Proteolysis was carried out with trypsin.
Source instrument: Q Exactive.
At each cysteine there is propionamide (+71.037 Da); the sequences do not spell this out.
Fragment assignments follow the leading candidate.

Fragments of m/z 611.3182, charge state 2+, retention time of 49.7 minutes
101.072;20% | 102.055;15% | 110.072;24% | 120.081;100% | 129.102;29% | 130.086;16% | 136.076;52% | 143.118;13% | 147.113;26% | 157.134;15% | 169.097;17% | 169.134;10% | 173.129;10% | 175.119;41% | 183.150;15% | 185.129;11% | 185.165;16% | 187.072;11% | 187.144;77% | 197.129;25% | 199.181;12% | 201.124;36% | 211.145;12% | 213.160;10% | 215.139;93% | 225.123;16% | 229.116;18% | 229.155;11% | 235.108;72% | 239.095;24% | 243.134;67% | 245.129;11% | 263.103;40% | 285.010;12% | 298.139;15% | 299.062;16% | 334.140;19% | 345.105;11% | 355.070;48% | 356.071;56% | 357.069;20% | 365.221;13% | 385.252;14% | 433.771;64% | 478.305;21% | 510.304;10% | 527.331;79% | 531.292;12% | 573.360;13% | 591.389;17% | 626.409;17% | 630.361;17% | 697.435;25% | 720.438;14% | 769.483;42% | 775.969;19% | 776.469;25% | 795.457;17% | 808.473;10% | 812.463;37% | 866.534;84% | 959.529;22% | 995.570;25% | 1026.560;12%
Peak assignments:
120.081	imm. F
175.119	y1
235.108	a2
263.103	b2
334.140	int. FDA
510.304	y5-NH3
527.331	y5
697.435	y7
812.463	y8
959.529	y9
Putative peptide: DFFDAVPALAR
Confidence in the match: 99%
Modifications: none; Chemical formula: C57H84N14O16; Precursor error: +2.4 ppm; Matched intensity: 25%; Cleavages seen: 5 of 10; Order not fixed by the main ion series: D1-F2, A5-V6, P7-A10